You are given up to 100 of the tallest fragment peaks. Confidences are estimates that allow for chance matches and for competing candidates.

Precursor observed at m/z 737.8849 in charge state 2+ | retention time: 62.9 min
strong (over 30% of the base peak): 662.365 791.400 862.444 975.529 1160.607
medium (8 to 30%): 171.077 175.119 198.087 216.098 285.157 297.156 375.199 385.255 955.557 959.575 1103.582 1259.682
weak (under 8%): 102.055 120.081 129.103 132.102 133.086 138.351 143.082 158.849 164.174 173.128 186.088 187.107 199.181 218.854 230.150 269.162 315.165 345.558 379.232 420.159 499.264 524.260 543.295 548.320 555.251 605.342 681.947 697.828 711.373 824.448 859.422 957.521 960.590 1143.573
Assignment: NTVGQLAEGGYPLR, 0.99
Modified residues: none; Formula: C64H103N19O21; Error: -1.6 ppm; Bonds covered: 11 of 13; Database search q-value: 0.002; From protein: Zinc finger protein 510 (ZNF510, Q9Y2H8); Residues: 15-28; Organism: Homo sapiens; Neutral mass: 1473.755 Da; Order not shown by the fragments: N1-T2, P12-L13
Peak identities:
immonium E: 102.055
y1: 175.119
int(GQ): 186.088
b2-H2O: 198.087
b2: 216.098
int(VGQ): 285.157
b3-H2O: 297.156
b3: 315.165
y3: 385.255
y10-H2O++: 543.295
y4: 548.320
y5: 605.342
y6: 662.365
y7: 791.400
y8: 862.444
y9-H2O: 957.521
y9: 975.529
y10: 1103.582
y11-NH3: 1143.573
y11: 1160.607
y12: 1259.682

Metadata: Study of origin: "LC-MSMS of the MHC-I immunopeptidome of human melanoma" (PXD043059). In terms of species, the sample is from Homo sapiens. Sample conditions: extract: MHC class I immunoprecipitated peptides. No protease was added before measurement. Instrument for these spectra: orbitrap.